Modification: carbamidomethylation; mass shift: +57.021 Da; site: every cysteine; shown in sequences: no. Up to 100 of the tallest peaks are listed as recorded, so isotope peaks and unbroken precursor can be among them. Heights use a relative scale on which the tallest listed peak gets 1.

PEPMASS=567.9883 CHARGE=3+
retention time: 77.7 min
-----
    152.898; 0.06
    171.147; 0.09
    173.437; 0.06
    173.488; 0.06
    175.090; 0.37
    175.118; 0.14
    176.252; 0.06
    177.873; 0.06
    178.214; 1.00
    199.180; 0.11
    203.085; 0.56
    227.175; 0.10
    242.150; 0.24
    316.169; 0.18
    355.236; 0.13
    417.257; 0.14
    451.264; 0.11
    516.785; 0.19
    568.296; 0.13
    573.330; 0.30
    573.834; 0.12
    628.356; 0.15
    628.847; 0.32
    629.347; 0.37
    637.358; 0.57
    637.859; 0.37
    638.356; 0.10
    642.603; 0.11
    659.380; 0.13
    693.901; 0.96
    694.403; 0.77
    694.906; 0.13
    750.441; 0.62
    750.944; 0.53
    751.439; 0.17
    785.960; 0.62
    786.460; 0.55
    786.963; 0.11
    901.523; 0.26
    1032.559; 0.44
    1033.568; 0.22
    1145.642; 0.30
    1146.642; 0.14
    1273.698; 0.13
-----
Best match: MAILQIMK[GG]ELNKR
ID confidence: 0.99
Mods: a diglycine remnant of ubiquitin on K8; Chemical formula: C73H132N22O20S2; Mass error: +0.1 ppm; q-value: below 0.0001; Protein match: Transcription intermediary factor 1-beta (TRIM28, Q13263); Location: 297-309; Protein's organism: Homo sapiens; Precursor neutral mass: 1700.943 Da; Stretches of unproven order: E9-L10, N11-K12
What each peak is: 175.090 = a2, 175.118 = y1, 199.180 = int. IL-28, 203.085 = b2, 227.175 = int. IL, 242.150 = int. LQ, 316.169 = b3, 355.236 = int. ILQ, 417.257 = y3, 451.264 = y6^2, 516.785 = y7^2, 573.330 = y8^2, 573.834 = y8^2 iso1, 628.356 = y9-18^2, 628.847 = y9-17^2, 629.347 = y9-17^2 iso1, 637.358 = y9^2, 637.859 = y9^2 iso1, 638.356 = y9^2 iso2, 659.380 = y5, 693.901 = y10^2, 694.403 = y10^2 iso1, 694.906 = y10^2 iso2, 750.441 = y11^2, 750.944 = y11^2 iso1, 785.960 = y12^2, 786.460 = y12^2 iso1, 786.963 = y12^2 iso2, 901.523 = y6, 1032.559 = y7, 1033.568 = y7 iso1, 1145.642 = y8, 1146.642 = y8 iso1, 1273.698 = y9

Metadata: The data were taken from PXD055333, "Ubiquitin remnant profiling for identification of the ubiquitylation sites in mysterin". Species sampled: Homo sapiens. Conditions of this sample: strain: HEK293T; material: cells; extract: K-ε-GG ubiquitin remnant peptide enrichment. Digestion protease: trypsin. The instrument was Orbitrap Fusion Lumos, and the fragmentation method was HCD.